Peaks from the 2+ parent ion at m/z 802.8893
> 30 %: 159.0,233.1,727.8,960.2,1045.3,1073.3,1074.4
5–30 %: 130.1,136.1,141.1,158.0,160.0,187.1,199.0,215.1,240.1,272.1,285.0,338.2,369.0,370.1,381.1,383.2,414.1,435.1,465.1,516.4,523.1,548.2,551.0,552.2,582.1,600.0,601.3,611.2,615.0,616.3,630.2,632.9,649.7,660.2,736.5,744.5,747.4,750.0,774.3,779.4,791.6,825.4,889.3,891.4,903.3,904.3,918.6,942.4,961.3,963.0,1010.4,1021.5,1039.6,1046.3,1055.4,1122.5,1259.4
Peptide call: ANYSSHNEGIWITI (very high)
Modifications: none
Chemical formula: C72H105N19O23
Theoretical neutral mass: 1603.7631 Da
Cleavages seen: 8 of 13
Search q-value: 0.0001
Organism: Trichodesmium erythraeum
Stretches of unproven order: A1-S5, T13-I14
Peak identities: 136.1 immonium Y, 158.0 a2, 159.0 immonium W, 215.1 y2-H2O, 233.1 y2, 523.1 b5, 660.2 b6, 774.3 b7, 903.3 b8, 904.3 b8 isotope, 960.2 b9, 961.3 b9 isotope, 1055.4 b10-H2O, 1073.3 b10, 1074.4 b10 isotope, 1259.4 b11

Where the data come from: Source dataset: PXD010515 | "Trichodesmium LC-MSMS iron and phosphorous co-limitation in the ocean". This sample is of Trichodesmium erythraeum IMS101 origin. Recorded for this sample: strain: IMS101. The digesting enzyme was trypsin. Instrument: Orbitrap Fusion. Fragment tolerance: 0.5 m/z.